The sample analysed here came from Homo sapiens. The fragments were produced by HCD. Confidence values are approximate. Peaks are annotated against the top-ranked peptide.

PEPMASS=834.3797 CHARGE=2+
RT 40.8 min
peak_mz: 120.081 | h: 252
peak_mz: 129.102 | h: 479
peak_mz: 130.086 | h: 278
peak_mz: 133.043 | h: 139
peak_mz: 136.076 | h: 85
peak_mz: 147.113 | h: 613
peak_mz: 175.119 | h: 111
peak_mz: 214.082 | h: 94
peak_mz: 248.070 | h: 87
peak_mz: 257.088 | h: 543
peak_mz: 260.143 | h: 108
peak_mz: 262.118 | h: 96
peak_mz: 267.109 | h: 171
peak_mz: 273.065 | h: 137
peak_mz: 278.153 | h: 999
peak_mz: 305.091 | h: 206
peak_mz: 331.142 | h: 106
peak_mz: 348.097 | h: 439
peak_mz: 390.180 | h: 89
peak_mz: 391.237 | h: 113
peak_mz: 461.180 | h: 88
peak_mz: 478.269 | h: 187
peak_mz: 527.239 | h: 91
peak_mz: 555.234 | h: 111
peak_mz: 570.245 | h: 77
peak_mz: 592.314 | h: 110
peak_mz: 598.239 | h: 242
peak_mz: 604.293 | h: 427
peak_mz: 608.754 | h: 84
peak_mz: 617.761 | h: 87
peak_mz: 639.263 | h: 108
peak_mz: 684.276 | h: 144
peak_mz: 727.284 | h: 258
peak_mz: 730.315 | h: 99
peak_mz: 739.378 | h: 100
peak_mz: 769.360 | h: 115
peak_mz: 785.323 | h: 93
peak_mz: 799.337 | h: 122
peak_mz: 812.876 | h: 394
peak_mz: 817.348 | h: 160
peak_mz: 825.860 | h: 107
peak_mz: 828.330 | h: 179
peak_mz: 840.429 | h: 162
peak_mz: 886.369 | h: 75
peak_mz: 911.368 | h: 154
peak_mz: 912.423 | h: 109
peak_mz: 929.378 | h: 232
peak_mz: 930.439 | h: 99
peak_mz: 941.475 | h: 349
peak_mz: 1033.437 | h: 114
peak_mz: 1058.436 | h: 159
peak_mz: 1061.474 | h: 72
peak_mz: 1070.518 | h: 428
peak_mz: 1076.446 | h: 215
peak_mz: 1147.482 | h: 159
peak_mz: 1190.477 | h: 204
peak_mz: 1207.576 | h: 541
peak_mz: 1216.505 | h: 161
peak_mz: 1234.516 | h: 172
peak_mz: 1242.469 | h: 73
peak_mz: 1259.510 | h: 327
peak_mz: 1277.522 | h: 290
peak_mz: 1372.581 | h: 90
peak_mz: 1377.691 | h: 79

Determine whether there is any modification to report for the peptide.
Yes, namely carbamylation on the N-terminus and carbamidomethylation on C2.

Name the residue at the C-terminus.
Lysine [K].

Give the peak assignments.
mz,ion
120.081,Imm-F
129.102,y1-H2O+
130.086,y1-NH3+
133.043,Imm-C(cam)
147.113,y1+
260.143,y2-H2O+
262.118,int. FN
267.109,int. HE
273.065,b2-H2O+
278.153,y2+
331.142,int. C[Carbamidomethyl]GI
348.097,b3+
391.237,y3+
461.180,b4+
478.269,y4+
570.245,a5+
592.314,y5+
598.239,b5+
604.293,y10++
639.263,b11++
727.284,b6+
739.378,y6+
769.360,y13++
825.860,prec-NH3++
828.330,b7+
840.429,y7+
911.368,b8-H2O+
929.378,b8+
941.475,y8+
1058.436,b9-H2O+
1070.518,y9+
1076.446,b9+
1207.576,y10+
1259.510,b11-H2O+
1277.522,b11+
1377.691,y12+

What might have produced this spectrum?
{"[Carbamyl]-SC[Carbamidomethyl]GIHETTFNSIMK": "very high, 99%"}

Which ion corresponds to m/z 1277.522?
m/z 1277.522, ion b11+, the first 11 residues (SCGIHETTFNS), charge 1+.

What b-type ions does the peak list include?
b3, b4, b5, b6, b7, b8, b9 and b11.

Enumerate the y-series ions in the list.
y1, y2, y3, y4, y5, y6, y7, y8, y9, y10, y12 and y13.